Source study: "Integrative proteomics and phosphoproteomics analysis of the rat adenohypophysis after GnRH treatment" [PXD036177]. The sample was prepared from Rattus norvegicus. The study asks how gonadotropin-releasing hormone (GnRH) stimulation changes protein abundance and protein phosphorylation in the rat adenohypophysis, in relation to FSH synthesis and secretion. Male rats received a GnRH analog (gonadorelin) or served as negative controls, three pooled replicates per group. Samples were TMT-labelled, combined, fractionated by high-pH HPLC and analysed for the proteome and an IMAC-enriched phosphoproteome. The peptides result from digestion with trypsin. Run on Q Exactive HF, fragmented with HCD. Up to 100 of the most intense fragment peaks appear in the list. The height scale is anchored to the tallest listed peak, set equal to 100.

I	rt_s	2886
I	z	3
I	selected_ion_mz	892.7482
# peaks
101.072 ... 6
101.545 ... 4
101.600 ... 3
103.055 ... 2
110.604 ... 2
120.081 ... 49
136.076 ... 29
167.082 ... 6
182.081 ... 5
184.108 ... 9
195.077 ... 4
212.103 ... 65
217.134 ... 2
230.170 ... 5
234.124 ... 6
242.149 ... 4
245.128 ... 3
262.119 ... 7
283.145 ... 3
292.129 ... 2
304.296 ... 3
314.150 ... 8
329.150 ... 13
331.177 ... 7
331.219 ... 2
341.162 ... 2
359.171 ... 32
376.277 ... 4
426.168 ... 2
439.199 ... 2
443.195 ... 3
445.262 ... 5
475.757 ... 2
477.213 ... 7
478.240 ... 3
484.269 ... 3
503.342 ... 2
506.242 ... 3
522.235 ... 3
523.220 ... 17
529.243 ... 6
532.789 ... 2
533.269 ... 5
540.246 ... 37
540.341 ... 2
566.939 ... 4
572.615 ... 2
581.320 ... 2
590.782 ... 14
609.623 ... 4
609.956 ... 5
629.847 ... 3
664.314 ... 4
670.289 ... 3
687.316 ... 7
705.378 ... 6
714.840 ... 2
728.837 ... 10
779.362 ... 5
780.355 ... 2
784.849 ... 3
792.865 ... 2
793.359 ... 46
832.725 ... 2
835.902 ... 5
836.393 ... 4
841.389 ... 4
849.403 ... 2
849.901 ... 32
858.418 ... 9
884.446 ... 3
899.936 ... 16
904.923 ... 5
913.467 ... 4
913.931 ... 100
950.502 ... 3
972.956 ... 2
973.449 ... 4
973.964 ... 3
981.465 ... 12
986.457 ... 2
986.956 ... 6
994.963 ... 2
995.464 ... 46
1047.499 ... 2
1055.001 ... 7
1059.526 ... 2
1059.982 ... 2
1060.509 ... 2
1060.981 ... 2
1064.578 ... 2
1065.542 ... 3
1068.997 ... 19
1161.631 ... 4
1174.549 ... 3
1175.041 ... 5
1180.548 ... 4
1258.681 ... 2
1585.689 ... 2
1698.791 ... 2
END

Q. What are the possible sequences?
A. [+229.1629]-TNPHRDDDFEELQYFPNFY (0.99)

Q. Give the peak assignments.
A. 913.931 b13^2+, 212.103 internal NP, 120.081 imm F, 995.464 b14^2+, 793.359 b11^2+, 540.246 y4, 849.901 b12^2+, 359.171 internal FPN, 136.076 imm Y, 1068.997 b15^2+, 523.220 y4-17, 590.782 b8^2+, 329.150 y2, 728.837 b10^2+, 184.108 internal NP-28, 687.316 y5, 262.119 internal NF, 234.124 internal NF-28, 986.956 b14-17^2+, 101.072 imm Q, 445.262 b2, 230.170 whole tag, 182.081 y1, 533.269 b7^2+, 1175.041 b17^2+ M+1, 904.923 b13-18^2+, 1180.548 b8, 664.314 b9^2+, 242.149 internal LQ, 841.389 b12-17^2+, 670.289 y5-17, 506.242 internal FPNF, 784.849 b11-17^2+, 522.235 y4-18, 950.502 b6, 1174.549 b17^2+, 245.128 internal FP, 443.195 y3, 331.219 b1, 986.457 b14-18^2+, 426.168 y3-17, 475.757 b6^2+, 1698.791 b12, 439.199 internal QYF, 217.134 internal FP-28, 292.129 internal QY, 1059.982 b15-18^2+

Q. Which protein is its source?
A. Secretogranin-3 (Scg3, P47868), residues 266 to 284.